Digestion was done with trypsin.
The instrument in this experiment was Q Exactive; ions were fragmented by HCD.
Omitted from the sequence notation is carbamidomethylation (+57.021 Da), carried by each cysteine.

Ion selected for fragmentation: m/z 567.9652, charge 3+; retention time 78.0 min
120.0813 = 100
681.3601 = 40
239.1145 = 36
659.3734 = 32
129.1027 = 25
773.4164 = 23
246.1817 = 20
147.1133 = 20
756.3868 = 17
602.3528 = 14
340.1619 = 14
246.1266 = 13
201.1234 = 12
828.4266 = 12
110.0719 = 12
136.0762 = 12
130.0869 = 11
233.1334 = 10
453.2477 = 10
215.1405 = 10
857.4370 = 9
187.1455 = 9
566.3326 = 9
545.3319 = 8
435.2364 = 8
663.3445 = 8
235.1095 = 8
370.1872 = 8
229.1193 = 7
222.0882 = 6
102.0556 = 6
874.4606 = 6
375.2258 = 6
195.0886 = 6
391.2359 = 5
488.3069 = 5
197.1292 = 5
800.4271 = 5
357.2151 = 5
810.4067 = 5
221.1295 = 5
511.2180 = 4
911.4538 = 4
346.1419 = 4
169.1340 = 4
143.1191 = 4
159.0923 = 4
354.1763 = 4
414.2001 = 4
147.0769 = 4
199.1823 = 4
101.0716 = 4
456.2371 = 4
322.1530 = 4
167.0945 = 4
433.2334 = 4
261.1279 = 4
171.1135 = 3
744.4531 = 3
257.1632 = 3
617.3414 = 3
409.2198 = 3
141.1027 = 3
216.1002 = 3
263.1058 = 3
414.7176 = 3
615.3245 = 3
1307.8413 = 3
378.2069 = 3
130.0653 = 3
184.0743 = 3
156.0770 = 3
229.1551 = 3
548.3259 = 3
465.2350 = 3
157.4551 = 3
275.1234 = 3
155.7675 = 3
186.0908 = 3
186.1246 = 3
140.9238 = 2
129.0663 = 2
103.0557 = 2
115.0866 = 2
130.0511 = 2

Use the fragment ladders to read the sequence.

The precursor at m/z 567.9652 with charge 3+ has a neutral mass of 1700.874 Da.

The y ions, taken from the C-terminus, build up from water plus a proton (19.018):
y1 147.1133: +128.0955 = K
y2 246.1817: +99.0684 = V
y3 375.2258: +129.0441 = E
y4 488.3069: +113.0811 = L/I
y5 545.3319: +57.0250 = G
y6 602.3528: +57.0209 = G
y7 659.3734: +57.0206 = G
y8 773.4164: +114.0430 = N
y9 874.4606: +101.0442 = T
From the final y ion to the whole peptide (MH+): 827.42 = an unread stretch

The b series goes from the N-terminus, and its starting value is a proton (1.007):
b2 239.1145: +238.1072 = a gap that fits H + T (order open)
b3 340.1619: +101.0474 = T
b4 453.2477: +113.0858 = L/I
b5 566.3326: +113.0849 = L/I
b6 681.3601: +115.0275 = D
b7 828.4266: +147.0665 = F

Putting the steps together: (238.1072 Da)TLLDFTNGGGLEVK. This is not a full sequence. Mass does not tell L from I, so L stands for either.

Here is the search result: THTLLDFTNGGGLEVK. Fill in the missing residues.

TH weighs 238.107, for the gap of 238.1072.
The peptide's calculated mass is 1700.873 Da.

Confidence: 0.99
Matched peaks: Imm-F = 120.08 | b6 = 681.36 | b2 = 239.11 | y7 = 659.37 | y1-H2O = 129.10 | y8 = 773.42 | y2 = 246.18 | y1 = 147.11 | y8-NH3 = 756.39 | y6 = 602.35 | b3 = 340.16 | LD-CO internal = 201.12 | b7 = 828.43 | Imm-H = 110.07 | y1-NH3 = 130.09 | b4 = 453.25 | TL internal = 215.14 | y9-NH3 = 857.44 | TL-CO internal = 187.15 | b5 = 566.33 | y5 = 545.33 | b4-H2O = 435.24 | b6-H2O = 663.34 | DF-CO internal = 235.11 | LD internal = 229.12 | Imm-E = 102.06 | y9 = 874.46 | y3 = 375.23 | y4 = 488.31 | TL-H2O internal = 197.13 | a7 = 800.43 | y3-H2O = 357.22 | b7-H2O = 810.41 | b8-H2O = 911.45 | GL-CO internal = 143.12 | b8-H2O^2+ = 456.24 | b3-H2O = 322.15 | GL internal = 171.11 | TN internal = 216.10 | DF internal = 263.11 | b7^2+ = 414.72 | y8-H2O^2+ = 378.21 | y2-NH3 = 229.16 | b5-H2O = 548.33 | b8^2+ = 465.24